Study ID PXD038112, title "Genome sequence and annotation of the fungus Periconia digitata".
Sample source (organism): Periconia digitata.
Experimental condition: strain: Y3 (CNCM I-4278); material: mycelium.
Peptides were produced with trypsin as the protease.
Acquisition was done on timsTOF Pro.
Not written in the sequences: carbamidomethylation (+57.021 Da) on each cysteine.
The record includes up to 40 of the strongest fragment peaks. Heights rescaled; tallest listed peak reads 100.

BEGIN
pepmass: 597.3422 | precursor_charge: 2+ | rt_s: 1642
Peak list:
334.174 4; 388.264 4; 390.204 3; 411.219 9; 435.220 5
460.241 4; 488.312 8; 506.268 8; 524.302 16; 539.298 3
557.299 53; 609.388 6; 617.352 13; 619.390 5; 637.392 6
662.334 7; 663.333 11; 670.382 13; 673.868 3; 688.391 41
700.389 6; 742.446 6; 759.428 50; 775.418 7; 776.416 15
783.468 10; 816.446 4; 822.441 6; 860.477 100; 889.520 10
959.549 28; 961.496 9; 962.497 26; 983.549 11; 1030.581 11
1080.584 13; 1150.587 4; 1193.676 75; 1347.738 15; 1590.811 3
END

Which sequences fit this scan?
LPAELIPPSTR
Posterior probability: 99%

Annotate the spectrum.
1193.676 = p+; 557.299 = y5+; 524.302 = b5+; 670.382 = y6+; 1080.584 = y10+; 983.549 = y9+; 783.468 = y7+; 411.219 = b4+; 609.388 = a6+; 637.392 = b6+; 460.241 = y4+; 539.298 = y5-H2O+

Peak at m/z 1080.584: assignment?
The ion at m/z 1080.584 is y10+, corresponding to the last 10 residues (PAELIPPSTR), charge 1+.

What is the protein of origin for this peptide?
Actin cytoskeleton-regulatory complex protein PAN1 (PDIGIT_LOCUS14831, A0A9W4XWY8), residues 502 to 512.

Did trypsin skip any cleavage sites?
No missed cleavages.

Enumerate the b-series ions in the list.
b4, b5 and b6.